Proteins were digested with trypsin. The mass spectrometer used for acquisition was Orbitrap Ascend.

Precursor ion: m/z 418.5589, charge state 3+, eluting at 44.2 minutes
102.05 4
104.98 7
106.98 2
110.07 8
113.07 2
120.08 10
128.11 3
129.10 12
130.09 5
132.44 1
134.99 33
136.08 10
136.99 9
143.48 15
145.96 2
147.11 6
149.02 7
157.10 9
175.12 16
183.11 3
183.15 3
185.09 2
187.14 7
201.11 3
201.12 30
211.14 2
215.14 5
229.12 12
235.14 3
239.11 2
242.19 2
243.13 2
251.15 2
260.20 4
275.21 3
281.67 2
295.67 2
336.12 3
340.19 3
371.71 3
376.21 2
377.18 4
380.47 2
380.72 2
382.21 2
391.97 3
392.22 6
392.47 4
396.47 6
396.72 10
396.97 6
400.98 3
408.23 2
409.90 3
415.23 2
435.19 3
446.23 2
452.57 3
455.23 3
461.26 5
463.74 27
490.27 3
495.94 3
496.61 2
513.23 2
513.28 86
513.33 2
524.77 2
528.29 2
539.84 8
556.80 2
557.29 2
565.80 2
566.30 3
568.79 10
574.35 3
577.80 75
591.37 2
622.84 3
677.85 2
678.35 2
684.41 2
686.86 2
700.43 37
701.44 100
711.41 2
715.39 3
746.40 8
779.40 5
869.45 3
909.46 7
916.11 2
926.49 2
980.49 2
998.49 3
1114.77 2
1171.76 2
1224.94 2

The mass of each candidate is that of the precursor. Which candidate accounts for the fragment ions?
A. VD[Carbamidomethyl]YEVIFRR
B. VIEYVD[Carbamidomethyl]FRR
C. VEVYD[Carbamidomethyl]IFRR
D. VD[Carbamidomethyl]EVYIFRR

The answer is C.

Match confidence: 90%
Matched peaks: {"imm(E)": 102.05, "imm(F)": 120.08, "imm(Y)": 136.08, "y(1)": 175.12, "a(2)": 201.12, "b(2)": 229.12, "internal YD[Carbamidomethyl]": 336.12, "y(5)++": 382.21, "internal VYD[Carbamidomethyl]": 435.19, "y(6)-NH3++": 455.23, "y(3)-NH3": 461.26, "y(6)++": 463.74, "y(7)++": 513.28, "y(8)-H2O++": 568.79, "y(4)-NH3": 574.35, "y(8)++": 577.80, "y(4)": 591.37, "y(5)-NH3": 746.40, "y(6)-NH3": 909.46, "y(6)": 926.49}